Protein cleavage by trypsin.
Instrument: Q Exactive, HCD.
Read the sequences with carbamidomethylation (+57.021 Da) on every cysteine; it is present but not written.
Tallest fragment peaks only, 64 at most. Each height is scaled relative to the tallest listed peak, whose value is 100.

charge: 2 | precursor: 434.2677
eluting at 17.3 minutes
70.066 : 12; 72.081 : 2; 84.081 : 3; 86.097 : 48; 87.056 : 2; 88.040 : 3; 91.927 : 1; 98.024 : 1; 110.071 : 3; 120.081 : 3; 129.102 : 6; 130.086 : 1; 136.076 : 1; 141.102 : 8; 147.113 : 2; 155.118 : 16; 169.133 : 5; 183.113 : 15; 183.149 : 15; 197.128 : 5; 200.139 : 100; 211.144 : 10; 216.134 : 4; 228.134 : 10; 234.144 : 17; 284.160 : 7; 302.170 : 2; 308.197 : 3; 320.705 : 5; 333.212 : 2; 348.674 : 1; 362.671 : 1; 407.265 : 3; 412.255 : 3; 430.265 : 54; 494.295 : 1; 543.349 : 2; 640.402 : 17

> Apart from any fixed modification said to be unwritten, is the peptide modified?
None.

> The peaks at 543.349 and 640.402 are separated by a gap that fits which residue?
Between the peaks lies a gap of 97.053, matching proline (P), for which the residue mass is 97.053.

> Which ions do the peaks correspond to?
- y_1, 147.113
- y_2, 234.144
- y_3, 333.212
- y_4, 430.265
- y_5, 543.349
- y_6, 640.402
- y_6^2, 320.705
- b_2, 228.134
- y_1-H2O, 129.102
- y_1-NH3, 130.086
- y_2-H2O, 216.134
- y_4-H2O, 412.255
- a_1, 87.056
- a_2, 200.139
- internal PV-CO, 169.133
- internal IP-CO, 183.149
- internal PV, 197.128
- internal IP, 211.144
- internal PVS, 284.160
- internal PIP, 308.197
- internal PIPV, 407.265
- internal PIPVS, 494.295
- immonium P, 70.066
- immonium V, 72.081
- immonium K-NH3, 84.081
- immonium L/I, 86.097

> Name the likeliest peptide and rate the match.
1. NIPIPVSK: 99%

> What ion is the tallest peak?
m/z: 200.139 | Ion: a_2 | Description: the first 2 residues (NI), charge 1+, minus CO

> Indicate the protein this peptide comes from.
Argininosuccinate synthase (argG, A3DBU1, Acetivibrio thermocellus), residues 165 to 172.

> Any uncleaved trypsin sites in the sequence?
Missed cleavages: none.

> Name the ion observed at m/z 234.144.
The signal at m/z 234.144 corresponds to y_2, namely the last 2 residues (SK), charge 1+.